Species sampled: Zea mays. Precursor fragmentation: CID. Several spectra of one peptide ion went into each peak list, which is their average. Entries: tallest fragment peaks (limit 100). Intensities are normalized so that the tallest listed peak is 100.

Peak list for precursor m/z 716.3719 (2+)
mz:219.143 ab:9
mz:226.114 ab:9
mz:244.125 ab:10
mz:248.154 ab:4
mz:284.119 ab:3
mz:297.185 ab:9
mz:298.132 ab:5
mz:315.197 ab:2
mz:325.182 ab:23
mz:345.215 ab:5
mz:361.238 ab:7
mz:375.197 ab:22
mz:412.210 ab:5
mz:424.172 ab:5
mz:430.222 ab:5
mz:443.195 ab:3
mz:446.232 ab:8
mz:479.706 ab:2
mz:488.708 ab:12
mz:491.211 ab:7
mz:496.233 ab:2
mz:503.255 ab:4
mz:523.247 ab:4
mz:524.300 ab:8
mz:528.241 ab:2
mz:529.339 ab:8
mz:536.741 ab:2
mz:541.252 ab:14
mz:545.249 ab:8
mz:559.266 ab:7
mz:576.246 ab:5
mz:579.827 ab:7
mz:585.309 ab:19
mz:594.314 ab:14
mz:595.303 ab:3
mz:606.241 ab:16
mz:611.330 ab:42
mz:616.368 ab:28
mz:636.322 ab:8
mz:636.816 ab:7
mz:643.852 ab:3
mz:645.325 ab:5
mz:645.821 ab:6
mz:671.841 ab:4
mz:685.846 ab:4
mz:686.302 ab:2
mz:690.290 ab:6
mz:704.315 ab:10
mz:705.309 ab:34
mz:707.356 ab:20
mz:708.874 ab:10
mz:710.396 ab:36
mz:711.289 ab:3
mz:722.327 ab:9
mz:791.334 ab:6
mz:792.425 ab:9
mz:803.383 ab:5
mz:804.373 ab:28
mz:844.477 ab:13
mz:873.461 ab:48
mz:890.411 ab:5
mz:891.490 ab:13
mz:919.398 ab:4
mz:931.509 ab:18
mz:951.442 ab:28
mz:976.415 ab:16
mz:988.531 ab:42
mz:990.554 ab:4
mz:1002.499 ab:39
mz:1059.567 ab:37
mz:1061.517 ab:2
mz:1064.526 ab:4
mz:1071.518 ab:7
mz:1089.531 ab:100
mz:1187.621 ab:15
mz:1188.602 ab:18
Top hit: AATVSEYVSYLTK
Chance of being right: 99%
PTMs: none | Bonds covered: 10 of 12 | Stretches of unproven order: T12-K13
Fragment assignments: y2 248.15, y3 361.24, y4 524.30, y5 611.33, y6 710.40, y7 873.46, y8 1002.50, y9 1089.53, y10 1188.60, y11(2+) 645.33, b3 244.13, b5 430.22, b6 559.27, b7 722.33, y5-NH3 594.31, y11-H2O(2+) 636.32, y11-NH3(2+) 636.82, y12-H2O(2+) 671.84, b3-H2O 226.11, b4-H2O 325.18, b5-H2O 412.21, b6-H2O 541.25, b7-H2O 704.32, b8-H2O 803.38, b9-H2O 890.41, p-H2O(2+) 707.36, y11(2+) M+1 645.82